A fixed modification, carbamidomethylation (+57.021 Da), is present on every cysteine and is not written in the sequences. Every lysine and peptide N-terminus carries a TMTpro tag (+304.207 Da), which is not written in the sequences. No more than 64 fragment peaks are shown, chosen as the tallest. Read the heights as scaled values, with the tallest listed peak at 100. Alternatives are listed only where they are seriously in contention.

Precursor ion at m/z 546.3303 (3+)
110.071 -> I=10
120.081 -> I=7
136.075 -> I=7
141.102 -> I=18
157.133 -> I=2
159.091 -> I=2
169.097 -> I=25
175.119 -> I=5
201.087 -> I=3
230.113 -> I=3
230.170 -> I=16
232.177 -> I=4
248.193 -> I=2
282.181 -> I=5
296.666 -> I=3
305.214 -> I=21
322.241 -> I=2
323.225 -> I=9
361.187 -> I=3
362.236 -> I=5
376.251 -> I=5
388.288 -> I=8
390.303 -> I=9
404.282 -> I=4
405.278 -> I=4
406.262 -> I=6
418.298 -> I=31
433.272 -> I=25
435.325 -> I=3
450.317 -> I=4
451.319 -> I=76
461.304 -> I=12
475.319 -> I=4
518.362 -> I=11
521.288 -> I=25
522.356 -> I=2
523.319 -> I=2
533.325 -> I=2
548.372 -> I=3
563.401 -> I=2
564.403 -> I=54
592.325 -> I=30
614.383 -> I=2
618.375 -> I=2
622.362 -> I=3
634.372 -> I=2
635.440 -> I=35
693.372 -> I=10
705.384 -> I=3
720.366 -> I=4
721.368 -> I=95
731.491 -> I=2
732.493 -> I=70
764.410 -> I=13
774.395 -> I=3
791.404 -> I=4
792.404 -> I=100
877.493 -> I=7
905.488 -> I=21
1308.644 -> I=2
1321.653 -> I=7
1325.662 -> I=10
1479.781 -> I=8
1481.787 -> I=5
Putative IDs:
* TDAEALPALK [very high, 99%]
Precursor mass error: -0.1 ppm
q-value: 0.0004
Order not fixed by the main ion series: none
Annotated peaks: {"int PA-CO": 141.102, "int PA": 169.097, "int AE": 201.087, "int ALP": 282.181, "intact tag": 305.214, "b1": 406.262, "y1": 451.319, "b2": 521.288, "y2": 564.403, "b3": 592.325, "y3": 635.440, "a4": 693.372, "b4": 721.368, "y4": 732.493, "a5": 764.410, "b5-H2O": 774.395, "b5": 792.404, "a6": 877.493, "b6": 905.488}

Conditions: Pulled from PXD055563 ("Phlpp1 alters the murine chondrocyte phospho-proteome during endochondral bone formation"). The specimen is from Mus musculus. Sample conditions: material: chondrocytes; extract: total protein (unenriched); fraction: 03. Enzymatic digestion was performed using trypsin. Run on Orbitrap Fusion Lumos.